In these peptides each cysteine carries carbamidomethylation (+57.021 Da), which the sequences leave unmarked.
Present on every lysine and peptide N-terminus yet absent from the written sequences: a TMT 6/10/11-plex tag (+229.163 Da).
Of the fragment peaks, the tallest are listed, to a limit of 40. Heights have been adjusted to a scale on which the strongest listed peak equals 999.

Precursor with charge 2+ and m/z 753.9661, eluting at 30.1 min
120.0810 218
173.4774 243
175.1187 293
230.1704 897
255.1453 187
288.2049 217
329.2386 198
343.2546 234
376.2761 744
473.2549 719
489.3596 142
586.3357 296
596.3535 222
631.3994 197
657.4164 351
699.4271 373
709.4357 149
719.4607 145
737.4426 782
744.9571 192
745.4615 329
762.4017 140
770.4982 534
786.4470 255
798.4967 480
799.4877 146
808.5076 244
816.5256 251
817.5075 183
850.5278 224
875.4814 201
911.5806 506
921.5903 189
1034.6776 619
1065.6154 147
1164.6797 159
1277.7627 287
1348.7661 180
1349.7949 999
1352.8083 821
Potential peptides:
1. GADLIVIPAGVPR (confidence 0.99)
Mods: only the fixed ones | Elemental formula: C66[13C]4H120N17[15N]O18 | Theoretical neutral mass: 1505.9133 Da | Intensity explained: 45% | Bonds covered: 6 of 12 | Protein match: malate dehydrogenase (MDH2, P93106) | Position in protein: 104-116 | Precursor neutral mass: 1505.918 Da
Peak labels:
175.1187 → y1
596.3535 → y6
709.4357 → y7
808.5076 → y8
921.5903 → y9
1034.6776 → y10
473.2549 → b3
586.3357 → b4
699.4271 → b5
798.4967 → b6
911.5806 → b7
255.1453 → y2-NH3
770.4982 → a6
744.9571 → p-H2O²⁺
745.4615 → p-NH3²⁺
230.1704 → intact tag

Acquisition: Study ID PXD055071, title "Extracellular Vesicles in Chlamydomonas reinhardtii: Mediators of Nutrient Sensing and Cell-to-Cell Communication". Origin (species): Chlamydomonas reinhardtii. Experimental condition: material: extracellular vesicles from culture medium. Proteolysis was carried out with trypsin. Instrument and fragmentation method: Orbitrap Fusion, HCD.